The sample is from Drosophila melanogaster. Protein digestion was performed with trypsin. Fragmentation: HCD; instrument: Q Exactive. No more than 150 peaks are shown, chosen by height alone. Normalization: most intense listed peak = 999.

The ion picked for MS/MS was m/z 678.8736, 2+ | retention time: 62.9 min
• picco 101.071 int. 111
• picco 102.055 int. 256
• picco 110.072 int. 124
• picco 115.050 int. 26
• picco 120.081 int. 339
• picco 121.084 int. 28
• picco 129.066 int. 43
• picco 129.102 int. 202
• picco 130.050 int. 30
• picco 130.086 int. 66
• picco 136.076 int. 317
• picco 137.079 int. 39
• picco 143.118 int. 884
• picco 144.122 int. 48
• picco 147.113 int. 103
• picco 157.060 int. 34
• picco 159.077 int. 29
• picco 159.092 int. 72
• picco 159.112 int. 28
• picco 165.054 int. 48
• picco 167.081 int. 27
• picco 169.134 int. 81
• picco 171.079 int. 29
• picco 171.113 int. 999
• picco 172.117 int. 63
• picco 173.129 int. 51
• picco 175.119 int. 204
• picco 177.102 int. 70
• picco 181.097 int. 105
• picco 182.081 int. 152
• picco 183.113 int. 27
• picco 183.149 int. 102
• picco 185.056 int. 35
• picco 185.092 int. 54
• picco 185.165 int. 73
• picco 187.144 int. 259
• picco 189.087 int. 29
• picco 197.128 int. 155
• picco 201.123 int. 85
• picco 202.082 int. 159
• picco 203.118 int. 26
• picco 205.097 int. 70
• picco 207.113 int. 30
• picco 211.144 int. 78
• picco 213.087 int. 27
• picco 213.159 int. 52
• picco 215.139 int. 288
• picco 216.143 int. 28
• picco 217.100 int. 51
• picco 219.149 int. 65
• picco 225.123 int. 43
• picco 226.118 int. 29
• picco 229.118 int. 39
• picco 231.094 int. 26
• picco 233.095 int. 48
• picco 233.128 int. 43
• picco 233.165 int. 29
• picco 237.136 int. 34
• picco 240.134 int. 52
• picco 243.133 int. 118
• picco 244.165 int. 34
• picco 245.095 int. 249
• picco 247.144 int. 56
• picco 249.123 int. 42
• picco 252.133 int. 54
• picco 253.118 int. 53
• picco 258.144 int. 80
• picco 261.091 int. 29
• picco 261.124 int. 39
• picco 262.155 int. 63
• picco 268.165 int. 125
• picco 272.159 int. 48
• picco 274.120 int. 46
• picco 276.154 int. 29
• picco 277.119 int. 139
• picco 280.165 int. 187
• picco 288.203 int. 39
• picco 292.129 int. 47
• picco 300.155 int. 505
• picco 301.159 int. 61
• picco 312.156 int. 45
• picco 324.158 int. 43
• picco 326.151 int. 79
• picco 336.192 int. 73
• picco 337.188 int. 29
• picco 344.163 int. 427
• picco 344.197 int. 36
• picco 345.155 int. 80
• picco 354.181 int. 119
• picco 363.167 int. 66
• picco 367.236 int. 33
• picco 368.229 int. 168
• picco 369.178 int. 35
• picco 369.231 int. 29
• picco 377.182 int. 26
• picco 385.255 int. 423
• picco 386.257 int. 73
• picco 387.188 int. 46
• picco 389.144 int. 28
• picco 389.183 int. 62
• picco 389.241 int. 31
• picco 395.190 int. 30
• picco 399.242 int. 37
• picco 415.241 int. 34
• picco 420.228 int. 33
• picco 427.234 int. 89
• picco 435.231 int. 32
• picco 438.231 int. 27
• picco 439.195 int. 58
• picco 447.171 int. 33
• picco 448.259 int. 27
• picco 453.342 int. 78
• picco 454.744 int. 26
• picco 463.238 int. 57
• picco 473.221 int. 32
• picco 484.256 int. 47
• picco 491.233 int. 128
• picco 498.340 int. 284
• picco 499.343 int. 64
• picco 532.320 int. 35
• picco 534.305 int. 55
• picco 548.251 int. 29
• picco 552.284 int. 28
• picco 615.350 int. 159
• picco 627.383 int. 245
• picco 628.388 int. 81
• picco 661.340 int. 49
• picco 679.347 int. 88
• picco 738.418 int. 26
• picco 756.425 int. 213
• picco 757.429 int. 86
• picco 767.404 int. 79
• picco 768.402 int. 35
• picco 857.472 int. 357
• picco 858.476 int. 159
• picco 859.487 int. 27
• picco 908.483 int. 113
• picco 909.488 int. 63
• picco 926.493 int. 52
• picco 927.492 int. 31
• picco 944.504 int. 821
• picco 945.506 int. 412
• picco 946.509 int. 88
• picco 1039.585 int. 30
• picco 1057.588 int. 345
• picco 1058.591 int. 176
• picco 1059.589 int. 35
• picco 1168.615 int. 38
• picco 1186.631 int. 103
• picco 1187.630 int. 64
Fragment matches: 171.113 -> b2, 143.118 -> a2, 944.504 -> y8, 300.155 -> b3, 385.255 -> y3, 945.506 -> y8 M+1, 857.472 -> y7, 1057.588 -> y9, 215.139 -> internal LE-CO, 498.340 -> y4, 102.055 -> imm(E), 627.383 -> y5, 756.425 -> y6, 175.119 -> y1, 1058.591 -> y9 M+1, 368.229 -> y3-NH3, 858.476 -> y7 M+1, 243.133 -> internal LE, 1186.631 -> y10, 183.149 -> internal LP-CO, 946.509 -> y8 M+2, 757.429 -> y6 M+1, 201.123 -> internal LS, 628.388 -> y5 M+1, 211.144 -> internal LP, 386.257 -> y3 M+1, 1187.630 -> y10 M+1, 499.343 -> y4 M+1, 172.117 -> b2 M+1, 301.159 -> b3 M+1, 926.493 -> y8-H2O, 173.129 -> internal LS-CO, 272.159 -> a3, 144.122 -> a2 M+1, 225.123 -> internal LE-H2O, 288.203 -> y2, 1168.615 -> y10-H2O, 1059.589 -> y9 M+2, 447.171 -> internal STEE, 473.221 -> internal TEEL, 927.492 -> y8-H2O M+1, 1039.585 -> y9-H2O, 189.087 -> internal ST, 369.231 -> y3-NH3 M+1, 216.143 -> internal LE-CO M+1, 183.113 -> internal LS-H2O, 738.418 -> y6-H2O
Suggested sequence: GLELSTEELPIR (prob. 99%)
Modifications: none
Formula: C59H101N15O21
Theoretical neutral mass: 1355.7296 Da
Precursor error: +2.2 ppm
Share of listed intensity explained: 53%
Bonds covered: 10 of 11
Protein: Eukaryotic translation initiation factor 2 subunit 1 (eIF2alpha, P41374)
Precursor neutral mass: 1355.733 Da
Order not fixed by the main ion series: G1-L2